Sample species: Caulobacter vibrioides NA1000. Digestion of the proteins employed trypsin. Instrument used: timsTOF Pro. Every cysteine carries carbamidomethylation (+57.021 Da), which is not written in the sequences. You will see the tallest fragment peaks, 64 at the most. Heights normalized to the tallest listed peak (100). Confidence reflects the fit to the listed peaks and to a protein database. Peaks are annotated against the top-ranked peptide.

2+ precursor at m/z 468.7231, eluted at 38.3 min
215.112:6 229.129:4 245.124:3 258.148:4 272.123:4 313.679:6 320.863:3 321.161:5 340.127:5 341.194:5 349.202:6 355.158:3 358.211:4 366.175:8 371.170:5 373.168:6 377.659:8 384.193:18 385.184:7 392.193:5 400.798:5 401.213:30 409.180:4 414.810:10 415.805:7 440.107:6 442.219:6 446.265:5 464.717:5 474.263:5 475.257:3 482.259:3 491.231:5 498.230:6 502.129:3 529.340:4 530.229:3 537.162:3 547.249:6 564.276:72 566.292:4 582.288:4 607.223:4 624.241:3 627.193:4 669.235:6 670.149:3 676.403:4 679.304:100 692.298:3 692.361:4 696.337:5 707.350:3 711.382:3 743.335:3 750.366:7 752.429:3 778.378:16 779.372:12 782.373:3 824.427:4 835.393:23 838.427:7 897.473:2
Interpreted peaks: 258.148 b(3)+, 272.123 internal-GVD, 355.158 b(4)-H2O+, 373.168 b(4)+, 384.193 y(3)-NH3+, 401.213 y(3)+, 547.249 y(4)-NH3+, 564.276 y(4)+, 679.304 y(5)+, 778.378 y(6)+, 835.393 y(7)+
Putative peptide: TGVDYPER (confident, 99%)
Error: -3.4 ppm | Intensity explained: 53% | From protein: NADH-quinone oxidoreductase subunit C (nuoC, Q9A6X2) | Position in protein: 60-67 | Taxon: Caulobacter vibrioides | Neutral mass: 935.432 Da | Specificity: one end was not made by the enzyme | Order not fixed by the main ion series: P6-R8